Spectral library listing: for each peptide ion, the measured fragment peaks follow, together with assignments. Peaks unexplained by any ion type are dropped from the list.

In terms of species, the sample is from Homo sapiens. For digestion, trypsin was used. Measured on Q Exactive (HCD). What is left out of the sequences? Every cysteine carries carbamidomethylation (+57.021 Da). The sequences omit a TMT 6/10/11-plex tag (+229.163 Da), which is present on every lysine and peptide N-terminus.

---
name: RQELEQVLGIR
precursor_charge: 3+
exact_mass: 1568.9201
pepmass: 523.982
mz: [158.092, 175.119, 230.170, 322.190, 345.224, 386.270, 441.282, 443.253, 458.308, 497.304, 507.282, 556.816, 557.378, 626.346, 668.413, 685.436, 739.429, 814.479, 868.473, 1013.558]
int: [252, 705, 649, 459, 304, 136, 147, 422, 638, 271, 1000, 370, 325, 628, 171, 320, 144, 160, 150, 148]
ann: ["y1-NH3", "y1", "intact tag", "b3^2+", "y3", "b1", "y4-NH3", "b5^2+", "y4", "b2-NH3", "b6^2+", "b7^2+", "y5", "b3-NH3", "y6-NH3", "y6", "b4-NH3", "y7", "b5-NH3", "b6"]
Confidence in the match: secure